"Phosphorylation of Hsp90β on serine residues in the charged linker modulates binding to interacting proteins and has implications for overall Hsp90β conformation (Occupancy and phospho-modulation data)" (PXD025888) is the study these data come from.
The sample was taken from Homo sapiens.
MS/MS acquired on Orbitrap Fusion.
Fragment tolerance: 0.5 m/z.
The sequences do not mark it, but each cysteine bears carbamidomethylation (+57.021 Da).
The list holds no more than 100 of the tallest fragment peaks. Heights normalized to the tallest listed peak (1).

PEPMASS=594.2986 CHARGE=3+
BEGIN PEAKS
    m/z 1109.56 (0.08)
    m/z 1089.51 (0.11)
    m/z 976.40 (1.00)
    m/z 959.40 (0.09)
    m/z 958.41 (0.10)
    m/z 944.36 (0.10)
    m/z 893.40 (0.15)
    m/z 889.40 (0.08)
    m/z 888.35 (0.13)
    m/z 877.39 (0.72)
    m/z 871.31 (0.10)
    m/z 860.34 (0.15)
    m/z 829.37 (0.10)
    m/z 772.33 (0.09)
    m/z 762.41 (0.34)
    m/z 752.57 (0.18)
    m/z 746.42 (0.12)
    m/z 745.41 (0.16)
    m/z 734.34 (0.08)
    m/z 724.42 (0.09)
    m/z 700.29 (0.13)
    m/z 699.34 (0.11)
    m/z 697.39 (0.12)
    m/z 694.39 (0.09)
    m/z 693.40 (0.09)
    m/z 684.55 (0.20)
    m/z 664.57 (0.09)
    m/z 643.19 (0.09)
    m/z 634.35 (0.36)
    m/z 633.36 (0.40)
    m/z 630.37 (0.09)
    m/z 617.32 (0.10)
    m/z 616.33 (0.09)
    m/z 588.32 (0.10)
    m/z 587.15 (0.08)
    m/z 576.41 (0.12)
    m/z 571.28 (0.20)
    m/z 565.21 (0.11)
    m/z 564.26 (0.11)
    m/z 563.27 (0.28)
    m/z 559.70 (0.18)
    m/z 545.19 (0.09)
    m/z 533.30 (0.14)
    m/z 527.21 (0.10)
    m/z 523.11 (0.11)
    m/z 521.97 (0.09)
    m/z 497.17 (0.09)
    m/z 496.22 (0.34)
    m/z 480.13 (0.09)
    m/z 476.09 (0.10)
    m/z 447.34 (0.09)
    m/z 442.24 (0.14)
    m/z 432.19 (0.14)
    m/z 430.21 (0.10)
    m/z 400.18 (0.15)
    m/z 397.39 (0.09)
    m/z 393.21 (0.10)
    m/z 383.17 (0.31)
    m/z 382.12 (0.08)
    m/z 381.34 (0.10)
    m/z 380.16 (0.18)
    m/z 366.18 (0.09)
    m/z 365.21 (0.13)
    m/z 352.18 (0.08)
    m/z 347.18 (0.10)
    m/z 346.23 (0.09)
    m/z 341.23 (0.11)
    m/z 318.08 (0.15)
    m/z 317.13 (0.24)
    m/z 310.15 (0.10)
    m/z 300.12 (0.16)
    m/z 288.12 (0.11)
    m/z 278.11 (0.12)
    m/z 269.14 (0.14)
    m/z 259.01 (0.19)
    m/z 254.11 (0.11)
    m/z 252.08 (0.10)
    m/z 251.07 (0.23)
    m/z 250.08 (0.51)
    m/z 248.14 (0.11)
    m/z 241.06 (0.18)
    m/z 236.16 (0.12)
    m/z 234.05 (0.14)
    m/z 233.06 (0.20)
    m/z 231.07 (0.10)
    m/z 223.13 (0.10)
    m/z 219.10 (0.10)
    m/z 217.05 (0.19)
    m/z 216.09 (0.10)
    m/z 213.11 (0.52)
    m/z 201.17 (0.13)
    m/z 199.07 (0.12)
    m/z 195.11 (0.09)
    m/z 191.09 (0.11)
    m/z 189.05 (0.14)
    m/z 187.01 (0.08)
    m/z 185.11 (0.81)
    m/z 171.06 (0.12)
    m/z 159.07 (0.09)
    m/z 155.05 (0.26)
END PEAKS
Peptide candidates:
* NYK[Label:13C(6)15N(2)]SEEEFIHINNK[Label:13C(6)15N(2)] | 99%
Modified residues: a heavy SILAC label on K3 and a heavy SILAC label on K14
Elemental formula: C66[13C]12H117N17[15N]4O26
Precursor mass error: -1.3 ppm
Share of listed intensity explained: 20%
Source protein: Lysine--tRNA ligase (KARS1, Q15046)
Position in protein: 162-175
Species: Homo sapiens
Residues whose order the peaks leave open: N1-Y2, S4-E5, F8-I9
Peak annotations: 155.05 (y1); 269.14 (y2); 383.17 (y3); 496.22 (y4); 633.36 (y5); 893.40 (y7); 447.34 (y7²⁺); 576.41 (y9²⁺); 684.55 (y11²⁺); 752.57 (y12²⁺); 278.11 (b2); 630.37 (b5); 888.35 (b7); 643.19 (b10²⁺); 250.08 (a2); 497.17 (y4+i); 889.40 (b7+i)